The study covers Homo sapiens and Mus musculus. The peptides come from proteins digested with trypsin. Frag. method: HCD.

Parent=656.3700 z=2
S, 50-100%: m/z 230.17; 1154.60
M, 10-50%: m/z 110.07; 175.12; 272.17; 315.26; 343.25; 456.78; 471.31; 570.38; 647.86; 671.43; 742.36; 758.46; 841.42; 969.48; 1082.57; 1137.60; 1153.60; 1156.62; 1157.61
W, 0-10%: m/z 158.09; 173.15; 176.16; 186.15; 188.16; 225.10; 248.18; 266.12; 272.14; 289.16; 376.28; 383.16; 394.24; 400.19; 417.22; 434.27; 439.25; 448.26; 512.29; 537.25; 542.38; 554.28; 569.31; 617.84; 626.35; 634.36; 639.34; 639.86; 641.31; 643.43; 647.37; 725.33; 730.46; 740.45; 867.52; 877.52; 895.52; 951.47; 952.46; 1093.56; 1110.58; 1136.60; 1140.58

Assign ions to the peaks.
175.12 y1
289.16 y2
417.22 y3
554.28 y4
641.31 y5
742.36 y6
841.42 y7
969.48 y8
343.25 b1
471.31 b2
570.38 b3
671.43 b4
758.46 b5
895.52 b6
448.26 b6^2
512.29 b7^2
569.31 b8^2
158.09 y1-NH3
272.14 y2-NH3
400.19 y3-NH3
537.25 y4-NH3
725.33 y6-NH3
951.47 y8-H2O
952.46 y8-NH3
740.45 b5-H2O
877.52 b6-H2O
439.25 b6-H2O^2
315.26 a1
542.38 a3
643.43 a4
647.37 precursor-H2O^2
647.86 precursor-NH3^2
225.10 internal SH
266.12 internal HQ
110.07 Imm-H
230.17 whole tag

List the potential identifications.
[TMT6plex]-IQVTSHQNR
Reliability: 0.99
Other contenders: -

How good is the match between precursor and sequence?
Taking 656.3702 as the calculated m/z, the error equals -0.3 ppm.